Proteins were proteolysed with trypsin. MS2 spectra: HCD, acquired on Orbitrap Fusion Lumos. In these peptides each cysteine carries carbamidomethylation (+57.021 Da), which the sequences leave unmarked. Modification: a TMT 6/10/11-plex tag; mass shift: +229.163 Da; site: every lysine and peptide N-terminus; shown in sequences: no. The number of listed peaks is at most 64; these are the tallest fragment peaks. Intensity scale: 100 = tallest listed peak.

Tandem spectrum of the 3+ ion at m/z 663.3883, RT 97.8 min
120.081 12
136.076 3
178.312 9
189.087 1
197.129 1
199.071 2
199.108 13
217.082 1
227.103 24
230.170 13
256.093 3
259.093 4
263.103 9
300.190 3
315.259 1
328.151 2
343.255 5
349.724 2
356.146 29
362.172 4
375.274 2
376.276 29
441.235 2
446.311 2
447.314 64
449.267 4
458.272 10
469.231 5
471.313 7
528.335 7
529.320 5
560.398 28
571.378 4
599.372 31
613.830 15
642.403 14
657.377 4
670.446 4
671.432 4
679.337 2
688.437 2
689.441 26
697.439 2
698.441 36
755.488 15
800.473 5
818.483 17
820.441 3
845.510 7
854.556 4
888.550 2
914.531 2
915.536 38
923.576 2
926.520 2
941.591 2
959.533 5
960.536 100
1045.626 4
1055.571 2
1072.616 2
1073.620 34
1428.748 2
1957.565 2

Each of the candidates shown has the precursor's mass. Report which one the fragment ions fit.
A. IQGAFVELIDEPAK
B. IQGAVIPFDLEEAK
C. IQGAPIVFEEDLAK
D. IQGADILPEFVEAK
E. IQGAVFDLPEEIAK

IQGAVFDLPEEIAK, candidate E. b and y ions with a match: 7 for A, 8 for B, 8 for C, 6 for D and 16 for E.

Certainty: 99%
Identified fragments: [(120.081, "immonium F"), (199.108, "int PE-CO"), (227.103, "int PE"), (230.170, "intact tag"), (259.093, "int EE"), (263.103, "int FD"), (315.259, "a1"), (343.255, "b1"), (356.146, "int PEE"), (362.172, "int VFD"), (376.276, "y1"), (447.314, "y2"), (449.267, "y6-H2O++"), (458.272, "y6++"), (469.231, "int LPEE"), (471.313, "b2"), (528.335, "b3"), (560.398, "y3"), (571.378, "a4"), (599.372, "b4"), (670.446, "a5"), (671.432, "y4-H2O"), (689.441, "y4"), (698.441, "b5"), (800.473, "y5-H2O"), (818.483, "y5"), (845.510, "b6"), (915.536, "y6"), (960.536, "b7"), (1045.626, "a8"), (1073.620, "b8"), (1428.748, "b11")]